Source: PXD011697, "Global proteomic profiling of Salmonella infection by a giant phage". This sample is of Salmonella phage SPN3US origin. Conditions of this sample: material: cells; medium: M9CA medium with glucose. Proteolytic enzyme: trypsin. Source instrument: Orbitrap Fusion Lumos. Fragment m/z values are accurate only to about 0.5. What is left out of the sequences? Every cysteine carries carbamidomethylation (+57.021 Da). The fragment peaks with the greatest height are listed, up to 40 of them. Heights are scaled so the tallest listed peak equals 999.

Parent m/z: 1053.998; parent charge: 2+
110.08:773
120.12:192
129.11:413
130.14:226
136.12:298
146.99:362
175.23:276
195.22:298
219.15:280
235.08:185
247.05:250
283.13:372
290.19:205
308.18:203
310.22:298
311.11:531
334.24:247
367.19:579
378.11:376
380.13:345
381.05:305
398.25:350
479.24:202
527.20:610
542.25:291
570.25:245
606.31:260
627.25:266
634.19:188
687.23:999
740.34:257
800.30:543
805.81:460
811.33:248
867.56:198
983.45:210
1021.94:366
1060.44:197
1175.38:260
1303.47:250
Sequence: M[Oxidation]YSVHGIKDFIICCGYK
Confidence: very high
Mods: oxidation on M1
Formula: C94H143N23O26S3
Theoretical neutral mass: 2105.9737 Da
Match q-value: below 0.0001
Order not shown by the fragments: M1-Y2, G6-I7, F10-I11
Marked peaks:
110.08:773 H immonium
120.12:192 none
129.11:413 y1-H2O
130.14:226 none
136.12:298 Y immonium
146.99:362 y1
175.23:276 none
195.22:298 none
219.15:280 none
235.08:185 none
247.05:250 none
283.13:372 a2
290.19:205 none
308.18:203 none
310.22:298 y2
311.11:531 b2
334.24:247 none
367.19:579 y3
378.11:376 none
380.13:345 b3-H2O
381.05:305 none
398.25:350 b3
479.24:202 b4-H2O
527.20:610 y4
542.25:291 none
570.25:245 none
606.31:260 a5
627.25:266 none
634.19:188 b5
687.23:999 y5
740.34:257 none
800.30:543 y6
805.81:460 y13²⁺
811.33:248 none
867.56:198 none
983.45:210 none
1021.94:366 none
1060.44:197 y8
1175.38:260 y9
1303.47:250 y10